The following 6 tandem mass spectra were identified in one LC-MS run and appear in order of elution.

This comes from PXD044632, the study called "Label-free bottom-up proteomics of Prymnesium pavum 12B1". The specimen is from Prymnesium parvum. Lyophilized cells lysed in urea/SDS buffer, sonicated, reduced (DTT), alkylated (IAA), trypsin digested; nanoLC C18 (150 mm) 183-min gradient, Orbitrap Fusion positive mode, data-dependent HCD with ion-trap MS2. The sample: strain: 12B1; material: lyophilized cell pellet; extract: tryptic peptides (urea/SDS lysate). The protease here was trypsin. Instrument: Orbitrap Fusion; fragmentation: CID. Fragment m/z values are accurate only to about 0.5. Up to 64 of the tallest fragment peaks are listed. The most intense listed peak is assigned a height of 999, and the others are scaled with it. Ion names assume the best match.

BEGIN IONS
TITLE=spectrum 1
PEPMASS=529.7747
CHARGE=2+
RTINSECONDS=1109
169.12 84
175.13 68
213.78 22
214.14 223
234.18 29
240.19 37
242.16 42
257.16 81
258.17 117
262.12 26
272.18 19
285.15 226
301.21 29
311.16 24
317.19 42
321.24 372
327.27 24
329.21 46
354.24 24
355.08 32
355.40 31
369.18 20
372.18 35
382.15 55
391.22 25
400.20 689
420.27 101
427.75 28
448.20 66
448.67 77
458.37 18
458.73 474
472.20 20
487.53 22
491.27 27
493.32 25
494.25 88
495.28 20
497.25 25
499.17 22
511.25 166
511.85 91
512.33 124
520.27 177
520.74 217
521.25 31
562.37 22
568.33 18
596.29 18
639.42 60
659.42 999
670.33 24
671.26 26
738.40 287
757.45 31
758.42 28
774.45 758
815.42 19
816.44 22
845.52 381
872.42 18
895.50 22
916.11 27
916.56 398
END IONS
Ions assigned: 659.42 (y7) | 774.45 (y8) | 400.20 (b5) | 458.73 (y10++) | 916.56 (y10) | 845.52 (y9) | 321.24 (y3) | 738.40 (b9) | 285.15 (b4) | 214.14 (b3) | 520.74 (parent-H2O++) | 420.27 (y4) | 494.25 (y11++) | 257.16 (a4) | 639.42 (b8) | 382.15 (b5-H2O) | 372.18 (a5) | 757.45 (y8-NH3) | 234.18 (y2) | 491.27 (y5) | 497.25 (b6) | 562.37 (y6) | 568.33 (b7)
Candidate: AAAADPAAVSSK
P(correct): 99%
Not ruled out: none
Calculated mass: 1057.5404 Da
Observed mass: 1057.535 Da

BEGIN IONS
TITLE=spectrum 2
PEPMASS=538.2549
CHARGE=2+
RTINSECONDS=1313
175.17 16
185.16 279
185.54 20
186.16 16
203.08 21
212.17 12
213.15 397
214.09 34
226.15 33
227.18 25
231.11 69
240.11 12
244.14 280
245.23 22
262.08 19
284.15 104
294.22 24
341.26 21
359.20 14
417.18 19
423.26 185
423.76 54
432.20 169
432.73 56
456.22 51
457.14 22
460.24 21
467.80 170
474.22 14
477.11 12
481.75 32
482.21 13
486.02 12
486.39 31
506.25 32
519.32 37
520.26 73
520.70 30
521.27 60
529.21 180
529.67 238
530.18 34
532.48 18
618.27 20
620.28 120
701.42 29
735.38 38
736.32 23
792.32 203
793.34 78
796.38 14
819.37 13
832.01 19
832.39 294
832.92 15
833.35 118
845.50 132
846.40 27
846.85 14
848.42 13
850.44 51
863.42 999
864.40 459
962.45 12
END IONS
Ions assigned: 863.42 (y8) | 864.40 (y8 isotope) | 213.15 (b2) | 832.39 (b8) | 244.14 (y2) | 185.16 (a2) | 792.32 (y7) | 423.26 (y8-H2O++) | 529.21 (parent-H2O++) | 432.20 (y8++) | 620.28 (y5) | 284.15 (b3) | 793.34 (y7 isotope) | 456.22 (b5) | 735.38 (y6) | 519.32 (y4) | 226.15 (y2-H2O) | 481.75 (y9++) | 736.32 (y6 isotope) | 457.14 (b5 isotope) | 341.26 (b4) | 359.20 (y3)
Candidate: LVAGDTC(cam)DPK
P(correct): 99%
Not ruled out: none
Calculated mass: 1074.5016 Da
Observed mass: 1074.495 Da

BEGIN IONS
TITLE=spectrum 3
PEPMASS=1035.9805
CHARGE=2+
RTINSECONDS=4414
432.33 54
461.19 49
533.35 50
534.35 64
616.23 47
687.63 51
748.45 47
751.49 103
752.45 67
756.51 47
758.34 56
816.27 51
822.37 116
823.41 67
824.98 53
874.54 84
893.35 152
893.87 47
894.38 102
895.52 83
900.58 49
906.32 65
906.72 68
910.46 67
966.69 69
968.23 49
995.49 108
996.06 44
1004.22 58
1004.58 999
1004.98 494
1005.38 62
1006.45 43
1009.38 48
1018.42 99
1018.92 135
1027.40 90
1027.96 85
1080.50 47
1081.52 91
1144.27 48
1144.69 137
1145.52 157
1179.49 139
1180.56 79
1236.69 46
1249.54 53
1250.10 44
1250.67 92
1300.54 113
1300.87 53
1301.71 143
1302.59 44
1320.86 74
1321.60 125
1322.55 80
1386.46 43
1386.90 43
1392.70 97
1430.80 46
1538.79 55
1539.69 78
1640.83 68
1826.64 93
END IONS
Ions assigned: 893.35 (y9) | 1144.69 (y11) | 822.37 (y8) | 1300.54 (y13) | 751.49 (y7) | 1027.96 (parent-NH3++) | 823.41 (y8 isotope) | 1538.79 (b14) | 432.33 (y4) | 1249.54 (b11) | 533.35 (y5)
Candidate: FLYSMEGVNHAAAM(ox)TGEVK
P(correct): 90%
Not ruled out: none
Calculated mass: 2069.9550 Da
Observed mass: 2069.946 Da

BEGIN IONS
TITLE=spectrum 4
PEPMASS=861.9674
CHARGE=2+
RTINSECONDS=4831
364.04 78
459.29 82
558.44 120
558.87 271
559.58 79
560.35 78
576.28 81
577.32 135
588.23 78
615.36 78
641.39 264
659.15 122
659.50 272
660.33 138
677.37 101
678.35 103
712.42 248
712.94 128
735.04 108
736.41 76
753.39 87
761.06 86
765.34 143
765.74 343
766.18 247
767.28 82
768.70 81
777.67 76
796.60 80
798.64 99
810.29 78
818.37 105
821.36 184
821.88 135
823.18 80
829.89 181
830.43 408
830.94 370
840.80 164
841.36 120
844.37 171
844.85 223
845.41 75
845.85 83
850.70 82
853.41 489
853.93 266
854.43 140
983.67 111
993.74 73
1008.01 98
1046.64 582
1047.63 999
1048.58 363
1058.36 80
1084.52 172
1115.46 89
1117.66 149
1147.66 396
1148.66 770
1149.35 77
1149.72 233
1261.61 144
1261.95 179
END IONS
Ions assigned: 1046.64 (y9) | 853.41 (parent-H2O++) | 1147.66 (y10) | 712.42 (y12++) | 1117.66 (b10-H2O) | 558.44 (b5-H2O) | 677.37 (b6) | 459.29 (y4) | 576.28 (b5) | 588.23 (y5)
Candidate: VAEYLTPM(ox)LTEALKK
P(correct): 90%
Not ruled out: none
Calculated mass: 1721.9274 Da
Observed mass: 1721.920 Da

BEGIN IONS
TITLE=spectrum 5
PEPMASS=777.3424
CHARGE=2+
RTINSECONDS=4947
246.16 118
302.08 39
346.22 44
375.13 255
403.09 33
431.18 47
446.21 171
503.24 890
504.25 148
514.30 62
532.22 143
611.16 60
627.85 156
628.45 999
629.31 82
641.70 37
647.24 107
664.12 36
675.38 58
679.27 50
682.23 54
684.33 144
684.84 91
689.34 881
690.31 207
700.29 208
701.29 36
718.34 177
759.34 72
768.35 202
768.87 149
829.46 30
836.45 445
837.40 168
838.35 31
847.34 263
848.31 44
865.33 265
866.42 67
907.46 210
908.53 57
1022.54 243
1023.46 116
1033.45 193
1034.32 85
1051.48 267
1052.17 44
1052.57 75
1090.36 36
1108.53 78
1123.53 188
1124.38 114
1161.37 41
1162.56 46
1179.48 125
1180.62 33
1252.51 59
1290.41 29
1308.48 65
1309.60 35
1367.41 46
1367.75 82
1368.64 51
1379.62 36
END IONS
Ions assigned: 503.24 (y5) | 689.34 (y6) | 836.45 (y7) | 1051.48 (b9) | 865.33 (b8) | 847.34 (b8-H2O) | 375.13 (y3) | 1022.54 (y9) | 907.46 (y8) | 700.29 (b7-H2O) | 690.31 (y6 isotope) | 768.35 (parent-H2O++) | 1033.45 (b9-H2O) | 1123.53 (y10) | 718.34 (b7) | 446.21 (y4) | 837.40 (y7 isotope) | 684.33 (y12++) | 532.22 (b5) | 1179.48 (b11) | 246.16 (y2) | 1023.46 (y9 isotope) | 1124.38 (y10 isotope) | 647.24 (b6) | 1034.32 (b9-H2O isotope) | 1367.75 (y12) | 1108.53 (b10) | 866.42 (b8 isotope) | 1308.48 (b12) | 514.30 (b5-H2O) | 1252.51 (y11) | 675.38 (y12-H2O++) | 908.53 (y8 isotope) | 1368.64 (y12 isotope) | 431.18 (b4) | 848.31 (b8-H2O isotope) | 302.08 (b3) | 1090.36 (b10-H2O) | 1379.62 (b13) | 1309.60 (b12 isotope) | 1180.62 (b11 isotope) | 403.09 (a4)
Candidate: SVDETDAFWGAEAR
P(correct): 99%
Not ruled out: none
Calculated mass: 1552.6794 Da
Observed mass: 1552.670 Da

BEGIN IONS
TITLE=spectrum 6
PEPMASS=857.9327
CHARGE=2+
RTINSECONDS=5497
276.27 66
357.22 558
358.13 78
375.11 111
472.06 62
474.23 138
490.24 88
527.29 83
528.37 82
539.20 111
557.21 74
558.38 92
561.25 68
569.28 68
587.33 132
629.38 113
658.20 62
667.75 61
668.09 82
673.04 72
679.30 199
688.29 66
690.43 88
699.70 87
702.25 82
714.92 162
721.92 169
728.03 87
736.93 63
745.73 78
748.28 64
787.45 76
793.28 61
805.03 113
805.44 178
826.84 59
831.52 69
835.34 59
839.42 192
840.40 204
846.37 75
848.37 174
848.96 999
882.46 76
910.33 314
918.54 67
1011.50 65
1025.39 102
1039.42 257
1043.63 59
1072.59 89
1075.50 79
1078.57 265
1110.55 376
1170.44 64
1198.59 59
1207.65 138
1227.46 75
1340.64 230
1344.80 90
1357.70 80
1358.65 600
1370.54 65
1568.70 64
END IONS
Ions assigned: 848.96 (parent-H2O++) | 1358.65 (b11) | 357.22 (y3) | 1078.57 (y9) | 1340.64 (b11-H2O) | 1207.65 (y10) | 1344.80 (y11) | 490.24 (b4-H2O) | 728.03 (y12-H2O++) | 527.29 (y5) | 1075.50 (b8) | 358.13 (y3 isotope) | 1227.46 (b10-H2O) | 673.04 (y11++) | 918.54 (y8) | 1170.44 (b9-H2O) | 1568.70 (b13) | 736.93 (y12++)
Candidate: EIQHEC(cam)FMLGIPLK
P(correct): 98%
Not ruled out: none
Calculated mass: 1713.8582 Da
Observed mass: 1713.851 Da